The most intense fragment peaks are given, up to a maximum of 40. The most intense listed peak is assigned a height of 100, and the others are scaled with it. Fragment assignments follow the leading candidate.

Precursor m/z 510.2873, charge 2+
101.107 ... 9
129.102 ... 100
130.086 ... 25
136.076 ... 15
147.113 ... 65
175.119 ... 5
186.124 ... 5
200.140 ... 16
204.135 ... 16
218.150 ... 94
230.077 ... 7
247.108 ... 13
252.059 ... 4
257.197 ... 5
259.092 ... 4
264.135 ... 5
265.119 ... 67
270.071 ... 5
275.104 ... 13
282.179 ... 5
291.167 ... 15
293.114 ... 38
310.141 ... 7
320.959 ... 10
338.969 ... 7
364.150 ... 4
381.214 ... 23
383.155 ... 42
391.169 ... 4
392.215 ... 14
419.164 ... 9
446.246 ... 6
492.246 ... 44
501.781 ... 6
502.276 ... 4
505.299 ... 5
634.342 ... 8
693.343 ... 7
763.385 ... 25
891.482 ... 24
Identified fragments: y1+ +K (147.113) | y2+ +G (204.135) | y3+ +S (291.167) | y4+ +T (392.215) | y5+ +I (505.299) | y6+ +E (634.342) | y7+ +E (763.385) | y8+ +K (891.482) | y8++ (446.246) | b2+ +KK (257.197) | y1-H2O+ (129.102) | y1-NH3+ (130.086) | y2-H2O+ (186.124) | a1+ (101.107) | p-NH3++ (501.781)
Sequence: KKEEITSGK
Confidence in the match: fairly confident
Modified residues: none; Molecular formula: C43H78N12O16; Monoisotopic mass: 1018.5659 Da; Mass error: -5.7 ppm; Intensity explained: 42%; Bonds covered: 8 of 8; Stretches of unproven order: none

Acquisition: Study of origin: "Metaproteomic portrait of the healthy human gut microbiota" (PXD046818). Recorded for this sample: organism: human gut metagenome; material: feces; clinical group: healthy. Protease: trypsin. Recorded with HCD fragmentation (instrument: orbitrap).